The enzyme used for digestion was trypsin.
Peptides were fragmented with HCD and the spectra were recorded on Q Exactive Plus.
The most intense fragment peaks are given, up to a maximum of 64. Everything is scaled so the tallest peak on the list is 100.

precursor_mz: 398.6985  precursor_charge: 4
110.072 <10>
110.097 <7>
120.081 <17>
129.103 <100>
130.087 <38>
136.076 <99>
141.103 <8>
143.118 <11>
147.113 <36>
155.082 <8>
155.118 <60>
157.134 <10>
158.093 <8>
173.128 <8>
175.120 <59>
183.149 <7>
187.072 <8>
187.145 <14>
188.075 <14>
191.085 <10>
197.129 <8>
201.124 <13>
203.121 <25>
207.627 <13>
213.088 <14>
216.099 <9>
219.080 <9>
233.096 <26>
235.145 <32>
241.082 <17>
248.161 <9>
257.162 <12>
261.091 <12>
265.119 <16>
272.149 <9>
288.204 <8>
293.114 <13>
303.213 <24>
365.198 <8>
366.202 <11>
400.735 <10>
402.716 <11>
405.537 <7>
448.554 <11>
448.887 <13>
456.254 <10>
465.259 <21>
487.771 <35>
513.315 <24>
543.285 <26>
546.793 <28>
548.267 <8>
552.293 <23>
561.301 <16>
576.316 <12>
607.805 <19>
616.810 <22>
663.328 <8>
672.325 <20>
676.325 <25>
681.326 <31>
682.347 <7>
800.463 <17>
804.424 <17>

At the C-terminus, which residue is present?
That is arginine (R).

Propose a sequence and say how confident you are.
VMEEEGLKDEEKR
Match probability: 0.99

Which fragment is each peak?
y1-NH3+ = 158.093, y1+ = 175.120, a2+ = 203.121, y3-H2O++ = 207.627, y4-H2O++ = 272.149, y2+ = 303.213, y6++ = 402.716, y8++ = 487.771, y4-H2O+ = 543.285, y9++ = 552.293, y4+ = 561.301, y10-H2O++ = 607.805, y10++ = 616.810, y11-H2O++ = 672.325, y5+ = 676.325, y11++ = 681.326, y6+ = 804.424

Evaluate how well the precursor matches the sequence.
From the calculated m/z, 398.6963, an error of +5.6 ppm follows.